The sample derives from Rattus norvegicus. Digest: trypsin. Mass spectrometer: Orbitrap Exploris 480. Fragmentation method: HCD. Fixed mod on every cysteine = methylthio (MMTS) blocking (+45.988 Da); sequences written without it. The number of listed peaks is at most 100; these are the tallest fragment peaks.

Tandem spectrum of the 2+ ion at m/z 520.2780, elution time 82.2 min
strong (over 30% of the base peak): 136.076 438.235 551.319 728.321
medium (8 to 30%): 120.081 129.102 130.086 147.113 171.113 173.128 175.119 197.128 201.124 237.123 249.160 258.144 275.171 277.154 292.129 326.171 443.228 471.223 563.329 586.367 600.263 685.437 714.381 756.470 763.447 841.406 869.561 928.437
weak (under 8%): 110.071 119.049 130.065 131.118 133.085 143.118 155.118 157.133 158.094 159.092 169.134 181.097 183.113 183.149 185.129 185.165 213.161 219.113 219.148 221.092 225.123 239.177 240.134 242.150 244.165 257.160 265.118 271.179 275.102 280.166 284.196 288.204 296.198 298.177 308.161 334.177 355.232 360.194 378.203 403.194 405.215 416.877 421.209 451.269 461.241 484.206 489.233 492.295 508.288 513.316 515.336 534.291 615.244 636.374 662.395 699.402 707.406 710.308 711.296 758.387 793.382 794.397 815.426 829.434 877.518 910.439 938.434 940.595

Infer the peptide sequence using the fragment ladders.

In neutral form, the 2+ precursor at m/z 520.2780 has a mass of 1038.541 Da.

For the y series, read from the C-terminus and start from water plus a proton (19.018):
y1 147.113: +128.095 = K
y2 275.171: +128.058 = Q
y3 438.235: +163.064 = Y
y4 551.319: +113.084 = L/I
y5 714.381: +163.062 = Y
y6 815.426: +101.045 = T
MH+ - last y ion: 224.12 = a gap that this step does not resolve

For the b series, read from the N-terminus and start from a proton (1.007):
b(n) 225.123: +224.116 = a gap that this step does not resolve
b(n) 326.171: +101.048 = T
b(n) 489.233: +163.062 = Y

Combined: (224.116 Da)TYLYQK. These steps give only the mass of each gap. Each L may be isoleucine.

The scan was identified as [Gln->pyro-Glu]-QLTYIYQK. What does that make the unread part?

[Gln->pyro-Glu]-QL accounts for the 224.116 gap (calc. 224.116).
The peptide's calculated mass is 1038.539 Da.

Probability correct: 99%
Assigned peaks:
mz,ion
129.102,y1-H2O
130.086,y1-NH3
136.076,imm Y
147.113,y1
197.128,a2
225.123,b2
257.160,y2-H2O
258.144,y2-NH3
275.171,y2
298.177,a3
308.161,b3-H2O
326.171,b3
360.194,internal-LTY-H2O
378.203,internal-LTY
405.215,internal-IYQ
421.209,y3-NH3
438.235,y3
461.241,a4
471.223,b4-H2O
489.233,b4
534.291,y4-NH3
551.319,y4
714.381,y5
815.426,y6